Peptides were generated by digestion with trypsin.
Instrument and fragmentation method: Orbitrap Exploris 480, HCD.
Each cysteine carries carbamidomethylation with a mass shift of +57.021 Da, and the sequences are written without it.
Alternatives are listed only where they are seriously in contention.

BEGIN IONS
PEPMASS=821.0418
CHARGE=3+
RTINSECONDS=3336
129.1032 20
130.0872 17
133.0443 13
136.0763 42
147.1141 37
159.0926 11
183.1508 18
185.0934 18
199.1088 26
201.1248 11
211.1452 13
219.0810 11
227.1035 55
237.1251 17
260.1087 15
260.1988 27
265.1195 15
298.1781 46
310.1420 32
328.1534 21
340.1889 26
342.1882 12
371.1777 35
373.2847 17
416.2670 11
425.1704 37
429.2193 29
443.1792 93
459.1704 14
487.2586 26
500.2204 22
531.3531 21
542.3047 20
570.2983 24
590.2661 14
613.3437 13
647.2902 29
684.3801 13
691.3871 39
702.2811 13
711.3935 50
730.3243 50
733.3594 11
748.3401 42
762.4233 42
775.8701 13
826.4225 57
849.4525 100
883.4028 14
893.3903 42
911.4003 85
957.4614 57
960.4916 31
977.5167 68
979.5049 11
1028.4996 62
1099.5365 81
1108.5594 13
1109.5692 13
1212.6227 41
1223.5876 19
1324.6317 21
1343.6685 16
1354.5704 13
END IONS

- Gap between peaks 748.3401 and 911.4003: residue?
  The peaks are 163.0602 apart, matching tyrosine (Y) with residue mass 163.0633.

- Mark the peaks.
  147.1141 (y1 +K); 260.1988 (y2 +L); 373.2847 (y3 +L); 531.3531 (y5 +SA); 691.3871 (y6 +C); 762.4233 (y7 +A); 849.4525 (y8 +S); 977.5167 (y9 +Q); 1108.5594 (y10 +M); 1223.5876 (y11 +D); 1324.6317 (y12 +T); 775.8701 (y14²⁺ +PE); 371.1777 (b3 +CPI); 500.2204 (b4 +E); 647.2902 (b5 +F); 748.3401 (b6 +T); 911.4003 (b7 +Y); 129.1032 (y1-H2O); 130.0872 (y1-NH3); 960.4916 (y9-NH3); 730.3243 (b6-H2O); 893.3903 (b7-H2O); 133.0443 (a1); 883.4028 (a7); 183.1508 (internal PI-CO); 199.1088 (internal PE-CO); 211.1452 (internal PI); 227.1035 (internal PE); 237.1251 (internal TY-CO); 260.1087 (internal MQ); 265.1195 (internal TY); 310.1420 (internal PET-H2O); 328.1534 (internal PET); 340.1889 (internal PIE); 443.1792 (internal PETD); 487.2586 (internal PIEF); 702.2811 (internal PETDMQ); 136.0763 (imm Y); 1109.5692 (y10 isotope)

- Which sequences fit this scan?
  1) CPIEFTYPETDMQSACSALLK, probability 0.99

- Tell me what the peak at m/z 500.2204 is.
  m/z 500.2204 is b4: the first 4 residues (CPIE), charge 1+.

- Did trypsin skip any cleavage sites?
  Zero.

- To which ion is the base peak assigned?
  m/z 849.4525 is labelled y8, which refers to the last 8 residues (SACSALLK), charge 1+.